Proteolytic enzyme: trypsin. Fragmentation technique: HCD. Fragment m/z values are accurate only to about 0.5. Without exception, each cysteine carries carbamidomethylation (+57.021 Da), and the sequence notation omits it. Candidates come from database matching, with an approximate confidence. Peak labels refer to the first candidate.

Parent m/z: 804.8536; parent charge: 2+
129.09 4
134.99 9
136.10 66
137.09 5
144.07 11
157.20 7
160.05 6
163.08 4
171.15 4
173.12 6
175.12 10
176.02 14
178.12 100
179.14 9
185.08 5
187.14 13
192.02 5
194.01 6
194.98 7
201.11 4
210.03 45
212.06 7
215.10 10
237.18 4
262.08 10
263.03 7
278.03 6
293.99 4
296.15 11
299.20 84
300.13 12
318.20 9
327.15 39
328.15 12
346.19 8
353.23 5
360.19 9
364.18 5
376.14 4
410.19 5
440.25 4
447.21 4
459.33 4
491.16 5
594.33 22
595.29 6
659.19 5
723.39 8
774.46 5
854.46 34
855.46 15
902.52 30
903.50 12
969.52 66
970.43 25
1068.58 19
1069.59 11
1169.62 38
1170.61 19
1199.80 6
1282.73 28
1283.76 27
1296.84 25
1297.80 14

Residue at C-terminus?
The residue is arginine (R).

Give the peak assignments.
299.20 a2; 969.52 y8; 327.15 b2; 1169.62 y10; 854.46 y7; 1282.73 y11; 1283.76 y11 isotope; 970.43 y8 isotope; 594.33 y5; 1170.61 y10 isotope; 1068.58 y9; 855.46 y7 isotope; 1069.59 y9 isotope; 175.12 y1; 318.20 y2-NH3; 723.39 y6; 157.20 y1-H2O; 595.29 y5 isotope; 353.23 y6-H2O++; 440.25 b3

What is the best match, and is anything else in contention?
YYLTVDMESTACR, very strong

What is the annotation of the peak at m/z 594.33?
The m/z 594.33 peak is y5, meaning the last 5 residues (STACR), charge 1+.